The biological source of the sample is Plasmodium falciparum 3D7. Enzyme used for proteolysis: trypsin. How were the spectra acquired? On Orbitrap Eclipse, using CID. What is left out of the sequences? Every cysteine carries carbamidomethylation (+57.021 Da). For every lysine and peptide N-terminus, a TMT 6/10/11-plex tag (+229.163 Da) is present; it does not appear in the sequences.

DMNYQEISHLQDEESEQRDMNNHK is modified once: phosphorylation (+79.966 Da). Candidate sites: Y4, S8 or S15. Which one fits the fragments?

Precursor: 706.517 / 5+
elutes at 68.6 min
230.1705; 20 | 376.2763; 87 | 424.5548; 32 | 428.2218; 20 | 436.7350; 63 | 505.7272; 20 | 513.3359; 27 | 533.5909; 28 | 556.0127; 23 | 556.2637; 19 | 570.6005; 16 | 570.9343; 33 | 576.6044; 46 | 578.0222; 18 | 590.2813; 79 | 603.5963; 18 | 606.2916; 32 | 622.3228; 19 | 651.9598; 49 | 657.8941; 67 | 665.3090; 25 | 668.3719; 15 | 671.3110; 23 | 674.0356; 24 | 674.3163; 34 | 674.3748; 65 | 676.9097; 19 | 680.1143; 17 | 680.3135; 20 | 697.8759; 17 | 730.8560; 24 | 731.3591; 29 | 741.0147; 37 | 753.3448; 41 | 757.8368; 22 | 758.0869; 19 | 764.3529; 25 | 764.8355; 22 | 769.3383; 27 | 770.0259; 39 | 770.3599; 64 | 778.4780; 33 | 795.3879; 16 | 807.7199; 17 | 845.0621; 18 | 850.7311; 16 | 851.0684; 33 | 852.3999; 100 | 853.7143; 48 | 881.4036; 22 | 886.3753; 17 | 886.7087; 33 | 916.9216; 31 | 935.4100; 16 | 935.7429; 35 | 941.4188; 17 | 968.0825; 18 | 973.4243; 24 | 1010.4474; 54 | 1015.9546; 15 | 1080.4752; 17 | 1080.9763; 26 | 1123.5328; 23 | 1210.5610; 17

The fragment evidence, b9(2+) at 674.3163, b12(2+) at 852.3999 and b13(2+) at 916.9216, agrees with S15 but not with S8. The site that agrees with b4 at 753.3448, b12(2+) at 852.3999 and b6 at 1010.4474 is S15 and not Y4. Site assignment: S15 (DMNYQEISHLQDEES[Phospho]EQRDMNNHK).

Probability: 0.99
Ions assigned: 230.17: whole tag | 376.28: y1 | 424.55: y8(3+) | 428.22: y5-17(2+) | 436.74: y5(2+) | 513.34: y2 | 590.28: b3 | 665.31: b9-18(2+) | 674.32: b9(2+) | 730.86: b10(2+) | 731.36: b10(2+) iso1 | 753.34: b4 | 852.40: b12(2+) | 881.40: b5 | 886.38: b19(3+) | 886.71: b19(3+) iso1 | 916.92: b13(2+) | 1010.45: b6 | 1015.95: b15-98(2+) | 1080.48: b16-98(2+) | 1080.98: b16-98(2+) iso1 | 1123.53: b7 | 1210.56: b8